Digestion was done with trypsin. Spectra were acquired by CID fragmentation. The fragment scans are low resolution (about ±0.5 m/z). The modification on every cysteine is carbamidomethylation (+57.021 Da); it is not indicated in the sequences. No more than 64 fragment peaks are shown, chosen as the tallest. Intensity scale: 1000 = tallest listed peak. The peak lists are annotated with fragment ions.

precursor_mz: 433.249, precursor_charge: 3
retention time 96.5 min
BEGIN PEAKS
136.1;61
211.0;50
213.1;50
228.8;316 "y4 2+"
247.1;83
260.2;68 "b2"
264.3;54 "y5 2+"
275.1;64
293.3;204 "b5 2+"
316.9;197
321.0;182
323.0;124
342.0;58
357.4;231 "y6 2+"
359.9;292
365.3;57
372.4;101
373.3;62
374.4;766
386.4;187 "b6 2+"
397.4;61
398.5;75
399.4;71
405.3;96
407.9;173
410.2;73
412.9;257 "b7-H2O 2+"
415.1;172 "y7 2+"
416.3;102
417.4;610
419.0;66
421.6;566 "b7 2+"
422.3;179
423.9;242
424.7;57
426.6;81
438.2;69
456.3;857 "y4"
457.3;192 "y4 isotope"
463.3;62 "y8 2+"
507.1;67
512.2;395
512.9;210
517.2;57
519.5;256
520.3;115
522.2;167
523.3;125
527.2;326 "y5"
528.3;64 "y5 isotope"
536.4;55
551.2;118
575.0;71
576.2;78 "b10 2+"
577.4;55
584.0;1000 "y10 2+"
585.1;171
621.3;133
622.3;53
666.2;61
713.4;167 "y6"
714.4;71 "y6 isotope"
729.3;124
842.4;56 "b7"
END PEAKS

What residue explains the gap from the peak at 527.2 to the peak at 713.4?
Delta = 186.2; match: tryptophan (W) (residue mass 186.1).

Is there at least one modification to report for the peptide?
The answer is no.

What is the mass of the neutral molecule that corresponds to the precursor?
A neutral mass of 1296.725 Da follows from (m/z − 1.00728) × 3.

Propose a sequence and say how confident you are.
MKIPDWAPIVK (99%)

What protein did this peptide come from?
Small ribosomal subunit protein eS19 (A0A8W8L2H8), residues 405 to 415; it is shared, with other genes numbering 5.

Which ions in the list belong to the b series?
b2, b5, b6, b7 and b10.

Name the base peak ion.
The signal at m/z 584.0 is annotated y10 2+: the last 10 residues (KIPDWAPIVK), charge 2+.

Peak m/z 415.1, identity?
m/z 415.1: y7 2+, the last 7 residues (DWAPIVK), charge 2+.